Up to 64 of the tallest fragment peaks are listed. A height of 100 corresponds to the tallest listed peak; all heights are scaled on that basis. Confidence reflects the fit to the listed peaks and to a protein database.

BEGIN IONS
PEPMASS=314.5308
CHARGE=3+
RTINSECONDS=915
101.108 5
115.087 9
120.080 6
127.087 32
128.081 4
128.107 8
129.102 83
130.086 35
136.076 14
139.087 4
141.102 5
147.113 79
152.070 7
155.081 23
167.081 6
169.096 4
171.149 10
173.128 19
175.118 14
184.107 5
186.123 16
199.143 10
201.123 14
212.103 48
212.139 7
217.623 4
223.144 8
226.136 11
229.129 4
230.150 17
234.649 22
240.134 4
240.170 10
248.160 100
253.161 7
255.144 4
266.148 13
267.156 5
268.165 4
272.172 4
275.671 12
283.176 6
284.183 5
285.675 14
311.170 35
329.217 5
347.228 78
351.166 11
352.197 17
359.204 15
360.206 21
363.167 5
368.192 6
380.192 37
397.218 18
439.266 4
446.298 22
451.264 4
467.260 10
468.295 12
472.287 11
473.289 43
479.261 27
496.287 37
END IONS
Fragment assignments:
y1 +K 147.11
y2 +T 248.16
y3 +V 347.23
y4 +V 446.30
b2 +GK 186.12
b3 +P 283.18
b4 +N 397.22
b5 +V 496.29
y1-H2O 129.10
y1-NH3 130.09
y2-H2O 230.15
y3-H2O 329.22
b2-NH3 169.10
b3-NH3 266.15
b4-NH3 380.19
b5-NH3 479.26
b5-NH3++ 240.13
a5 468.30
int(VV-CO) 171.15
int(VT-CO) 173.13
int(PN-CO) 184.11
int(VV) 199.14
int(VT) 201.12
int(PN) 212.10
int(PNV) 311.17
int(KPNV) 439.27
imm. K 101.11
Peptide: GKPNVVVTK - confident
Modifications: none
Chemical formula: C42H76N12O12
Calculated mass: 940.5706 Da
Precursor mass error: +0.0 ppm
Explained intensity: 65%
Bond coverage: 7 of 8
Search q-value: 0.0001
Precursor neutral mass: 940.571 Da

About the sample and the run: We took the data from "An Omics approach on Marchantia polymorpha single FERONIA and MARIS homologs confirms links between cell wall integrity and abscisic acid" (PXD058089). The sample derives from Marchantia polymorpha. Experimental condition: run type: fraction series; material: thallus with rhizoids; pooled conditions: Tak-1, Tak-2, Mpfer-1, Mpmri-1; extract: strong cation exchange fractionation; fraction: SCX fraction 8. Proteolysis was carried out with trypsin. Note that the data were acquired on Q Exactive Plus with HCD fragmentation.